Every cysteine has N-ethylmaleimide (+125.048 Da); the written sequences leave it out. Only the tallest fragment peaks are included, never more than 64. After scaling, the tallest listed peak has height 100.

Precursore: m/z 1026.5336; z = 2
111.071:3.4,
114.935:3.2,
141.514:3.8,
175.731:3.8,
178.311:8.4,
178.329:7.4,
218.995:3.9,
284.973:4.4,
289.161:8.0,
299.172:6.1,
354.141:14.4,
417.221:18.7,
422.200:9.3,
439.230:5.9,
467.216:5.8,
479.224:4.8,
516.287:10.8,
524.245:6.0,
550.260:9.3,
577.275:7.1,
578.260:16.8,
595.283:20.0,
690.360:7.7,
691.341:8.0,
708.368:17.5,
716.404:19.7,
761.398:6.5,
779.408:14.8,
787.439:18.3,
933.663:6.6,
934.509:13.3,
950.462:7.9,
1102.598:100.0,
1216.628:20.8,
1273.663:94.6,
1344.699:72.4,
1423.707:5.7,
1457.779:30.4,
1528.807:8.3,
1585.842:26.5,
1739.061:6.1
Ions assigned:
m/z 289.16: y2 +NR
m/z 417.22: y3 +Q
m/z 516.29: y4 +V
m/z 716.40: y6 +SL
m/z 787.44: y7 +A
m/z 934.51: y8 +F
m/z 1102.60: y10 +PA
m/z 1216.63: y11 +N
m/z 1273.66: y12 +G
m/z 1344.70: y13 +A
m/z 1457.78: y14 +L
m/z 1528.81: y15 +A
m/z 1585.84: y16 +G
m/z 354.14: b4
m/z 524.25: b6 +LG
m/z 595.28: b7 +A
m/z 708.37: b8 +L
m/z 779.41: b9 +A
m/z 950.46: b11 +GN
m/z 1423.71: b16
m/z 577.28: b7-H2O
m/z 578.26: b7-NH3
m/z 690.36: b8-H2O
m/z 691.34: b8-NH3
m/z 761.40: b9-H2O
m/z 299.17: int(QGL)
Likeliest peptide: D(-18.01)AQGLGALAGNPAFASLVQNR (0.85)
Elemental formula: C89H142N28O28
Error: -1.1 ppm
Backbone bonds with an ion: 15 of 20
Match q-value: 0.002

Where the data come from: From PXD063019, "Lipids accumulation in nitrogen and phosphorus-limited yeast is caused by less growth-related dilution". Species in the dataset: Yarrowia lipolytica and Rhodotorula toruloides. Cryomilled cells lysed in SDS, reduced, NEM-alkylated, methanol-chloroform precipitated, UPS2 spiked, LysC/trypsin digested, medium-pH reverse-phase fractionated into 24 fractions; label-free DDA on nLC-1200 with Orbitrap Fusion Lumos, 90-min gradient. Sample conditions: strain: IFO0880; material: cells; method: label-free data-dependent acquisition, Orbitrap Fusion Lumos. Peptides were generated by digestion with trypsin. Dissociation method: HCD.